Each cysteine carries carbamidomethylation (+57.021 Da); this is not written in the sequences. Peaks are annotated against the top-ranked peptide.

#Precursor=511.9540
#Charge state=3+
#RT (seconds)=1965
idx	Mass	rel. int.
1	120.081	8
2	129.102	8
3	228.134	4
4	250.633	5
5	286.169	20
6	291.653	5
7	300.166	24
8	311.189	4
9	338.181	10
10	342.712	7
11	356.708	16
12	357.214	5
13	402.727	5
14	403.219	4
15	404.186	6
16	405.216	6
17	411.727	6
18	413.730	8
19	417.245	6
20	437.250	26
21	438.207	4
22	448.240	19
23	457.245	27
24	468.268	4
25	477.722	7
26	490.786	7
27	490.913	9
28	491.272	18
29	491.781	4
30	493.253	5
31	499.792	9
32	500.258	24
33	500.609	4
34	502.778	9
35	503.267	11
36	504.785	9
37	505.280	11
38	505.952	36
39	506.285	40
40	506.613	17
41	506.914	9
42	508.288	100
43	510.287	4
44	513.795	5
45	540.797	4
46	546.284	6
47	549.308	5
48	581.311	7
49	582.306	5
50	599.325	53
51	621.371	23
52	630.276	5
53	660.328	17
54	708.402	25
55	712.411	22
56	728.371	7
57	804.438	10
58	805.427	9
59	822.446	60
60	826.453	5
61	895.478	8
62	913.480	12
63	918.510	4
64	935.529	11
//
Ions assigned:
* 338.181 = y2 +YR
* 437.250 = y3 +V
* 508.288 = y4 +A
* 621.371 = y5 +L
* 311.189 = y5²⁺
* 708.402 = y6 +S
* 822.446 = y7 +N
* 411.727 = y7²⁺
* 935.529 = y8 +I
* 468.268 = y8²⁺
* 500.258 = b4
* 250.633 = b4²⁺
* 599.325 = b5 +V
* 300.166 = b5²⁺
* 712.411 = b6 +I
* 356.708 = b6²⁺
* 826.453 = b7 +N
* 413.730 = b7²⁺
* 913.480 = b8 +S
* 457.245 = b8²⁺
* 549.308 = b10²⁺ +LA
* 804.438 = y7-H2O
* 805.427 = y7-NH3
* 918.510 = y8-NH3
* 581.311 = b5-H2O
* 291.653 = b5-NH3²⁺
* 405.216 = b7-NH3²⁺
* 895.478 = b8-H2O
* 448.240 = b8-H2O²⁺
* 504.785 = b9-H2O²⁺
* 540.797 = b10-NH3²⁺
* 505.952 = precursor-H2O³⁺
* 228.134 = int(QV)
* 506.285 = precursor-H2O³⁺ isotope
First choice: TRNQVINSLAVYR - 99%
PTMs: none | Precursor mass error: -1.4 ppm | Cleavages seen: 8 of 12 | Observed mass: 1532.840 Da | Order not fixed by the main ion series: T1-Q4, Y12-R13

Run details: Experimental condition: run type: standard. Fragmentation mode: HCD. These are synthetic peptides, not a digest.